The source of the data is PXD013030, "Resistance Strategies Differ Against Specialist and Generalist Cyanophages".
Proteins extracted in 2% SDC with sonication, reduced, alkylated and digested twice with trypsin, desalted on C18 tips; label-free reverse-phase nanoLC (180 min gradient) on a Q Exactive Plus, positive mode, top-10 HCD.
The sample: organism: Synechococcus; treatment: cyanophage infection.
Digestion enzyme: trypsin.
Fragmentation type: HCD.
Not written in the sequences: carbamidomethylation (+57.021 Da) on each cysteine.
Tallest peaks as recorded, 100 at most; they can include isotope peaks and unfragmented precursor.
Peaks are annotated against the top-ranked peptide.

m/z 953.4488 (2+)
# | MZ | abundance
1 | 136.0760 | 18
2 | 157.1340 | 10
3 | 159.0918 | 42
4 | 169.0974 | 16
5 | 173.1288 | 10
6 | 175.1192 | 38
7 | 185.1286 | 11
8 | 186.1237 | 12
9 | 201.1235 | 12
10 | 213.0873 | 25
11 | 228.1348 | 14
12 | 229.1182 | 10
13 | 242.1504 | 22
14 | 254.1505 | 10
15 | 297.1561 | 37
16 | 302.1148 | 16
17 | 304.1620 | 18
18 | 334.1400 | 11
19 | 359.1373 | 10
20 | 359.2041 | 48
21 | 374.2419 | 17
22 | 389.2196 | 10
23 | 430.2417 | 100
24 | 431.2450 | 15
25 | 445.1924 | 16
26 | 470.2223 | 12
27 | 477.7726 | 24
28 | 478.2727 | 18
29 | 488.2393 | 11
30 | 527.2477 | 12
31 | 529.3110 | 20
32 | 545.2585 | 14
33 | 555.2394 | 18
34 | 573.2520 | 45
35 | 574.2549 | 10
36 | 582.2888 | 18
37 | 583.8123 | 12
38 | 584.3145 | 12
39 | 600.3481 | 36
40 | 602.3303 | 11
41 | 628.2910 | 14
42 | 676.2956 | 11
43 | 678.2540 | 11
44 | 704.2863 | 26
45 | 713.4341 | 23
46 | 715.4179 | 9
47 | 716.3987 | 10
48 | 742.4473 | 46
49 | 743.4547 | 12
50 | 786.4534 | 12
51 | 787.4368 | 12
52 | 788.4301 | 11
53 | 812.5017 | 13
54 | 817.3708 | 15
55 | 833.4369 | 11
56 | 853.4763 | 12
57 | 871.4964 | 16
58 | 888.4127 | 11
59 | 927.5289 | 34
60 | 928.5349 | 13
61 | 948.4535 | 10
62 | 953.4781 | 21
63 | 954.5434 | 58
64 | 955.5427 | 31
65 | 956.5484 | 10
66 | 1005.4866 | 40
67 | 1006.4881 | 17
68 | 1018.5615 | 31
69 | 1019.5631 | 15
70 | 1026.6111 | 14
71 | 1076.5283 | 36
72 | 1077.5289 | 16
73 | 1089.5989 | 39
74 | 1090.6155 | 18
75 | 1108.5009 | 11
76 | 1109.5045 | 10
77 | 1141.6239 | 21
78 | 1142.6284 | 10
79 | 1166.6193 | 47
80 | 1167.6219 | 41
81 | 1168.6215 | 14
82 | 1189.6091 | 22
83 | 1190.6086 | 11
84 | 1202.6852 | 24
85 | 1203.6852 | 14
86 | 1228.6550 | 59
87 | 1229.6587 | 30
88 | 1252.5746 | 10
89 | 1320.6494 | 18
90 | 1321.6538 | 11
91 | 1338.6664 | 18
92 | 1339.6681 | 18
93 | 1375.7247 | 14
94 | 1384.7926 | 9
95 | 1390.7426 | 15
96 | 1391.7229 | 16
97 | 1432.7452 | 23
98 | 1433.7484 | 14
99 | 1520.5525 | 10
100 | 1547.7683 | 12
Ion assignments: 175.1192 y1 | 359.2041 y3 | 430.2417 y4 | 529.3110 y5 | 600.3481 y6 | 713.4341 y7 | 812.5017 y8 | 927.5289 y9 | 1141.6239 y11 | 1228.6550 y12 | 1375.7247 y13 | 1432.7452 y14 | 1547.7683 y15 | 359.1373 b3 | 678.2540 b6 | 242.1504 AVA internal | 159.0918 Imm-W | 431.2450 y4 13C | 928.5349 y9 13C | 1142.6284 y11 13C | 1229.6587 y12 13C | 1433.7484 y14 13C
Match: GDWDGFSDVDVLAVAPSR [strong]
Modified residues: none
Monoisotopic mass: 1904.8905 Da
Precursor mass error: -3.9 ppm
Backbone bonds with an ion: 13 of 17
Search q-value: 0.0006
Neutral mass: 1904.883 Da
Stretches of unproven order: G1-W3, D8-V9, P16-S17